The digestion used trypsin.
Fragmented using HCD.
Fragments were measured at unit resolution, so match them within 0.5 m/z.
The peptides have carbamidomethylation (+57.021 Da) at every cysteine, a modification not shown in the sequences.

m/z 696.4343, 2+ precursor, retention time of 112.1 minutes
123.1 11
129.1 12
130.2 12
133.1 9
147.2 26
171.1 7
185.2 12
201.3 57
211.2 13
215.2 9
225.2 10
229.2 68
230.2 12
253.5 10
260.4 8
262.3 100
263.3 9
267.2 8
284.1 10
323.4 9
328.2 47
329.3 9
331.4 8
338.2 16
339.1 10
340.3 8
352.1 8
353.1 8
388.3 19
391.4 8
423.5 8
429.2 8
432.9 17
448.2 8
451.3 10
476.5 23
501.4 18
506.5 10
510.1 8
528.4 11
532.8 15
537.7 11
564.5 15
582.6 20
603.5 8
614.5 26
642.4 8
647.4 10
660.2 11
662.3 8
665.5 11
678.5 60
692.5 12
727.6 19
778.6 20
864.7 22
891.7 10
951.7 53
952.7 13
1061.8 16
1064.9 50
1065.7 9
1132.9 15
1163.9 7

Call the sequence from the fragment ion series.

Converting the precursor at m/z 696.4343 (2+) to neutral mass gives 1390.854 Da.

y series, C-terminal end first, starting from the mass of water plus a proton (19.018):
y1 147.2: +128.2 = K/Q
y2 260.4: +113.2 = L/I
y3 331.4: +71.0 = A
y4 388.3: +56.9 = G
y5 501.4: +113.1 = L/I
y6 614.5: +113.1 = L/I
y7 727.6: +113.1 = L/I
y8 864.7: +137.1 = H
y9 951.7: +87.0 = S
y10 1064.9: +113.2 = L/I
y11 1163.9: +99.0 = V
What is left from the last y ion to MH+: 228.0 = a gap that could be D + L/I, or E + V, or M + P, or N + N

For the b series, read from the N-terminus and start from a proton (1.007):
b2 229.2: +228.2 = a gap that could be D + L/I, or E + V, or M + P, or N + N
b3 328.2: +99.0 = V
b5 528.4: +200.2 = a gap that could be A + E, or L/I + S, or T + V
b6 665.5: +137.1 = H
b7 778.6: +113.1 = L/I
b8 891.7: +113.1 = L/I
b10 1061.8: +170.1 = a gap that could be A + V, or G + L/I
b11 1132.9: +71.1 = A
The whole peptide (MH+ - H2O) lies 241.0 above the last b ion, matching a gap that could be K/Q + L/I

From these steps alone: [228.2]VLSHLLLGAL(K/Q). Read L as L or I.

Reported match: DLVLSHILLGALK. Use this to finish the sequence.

228.2: DL, 228.111 by calculation
Calculated mass 1390.855 Da; observed 1390.854 Da.

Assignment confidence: 0.99
Peaks accounted for: 129.1 (y1-H2O); 130.2 (y1-NH3); 147.2 (y1); 201.3 (a2); 211.2 (b2-H2O); 229.2 (b2); 260.4 (y2); 328.2 (b3); 331.4 (y3); 388.3 (y4); 423.5 (b4-H2O); 432.9 (y8^2); 476.5 (y9^2); 501.4 (y5); 528.4 (b5); 582.6 (y11^2); 614.5 (y6); 647.4 (b6-H2O); 665.5 (b6); 727.6 (y7); 778.6 (b7); 864.7 (y8); 891.7 (b8); 951.7 (y9); 952.7 (y9+i); 1061.8 (b10); 1064.9 (y10); 1065.7 (y10+i); 1132.9 (b11); 1163.9 (y11)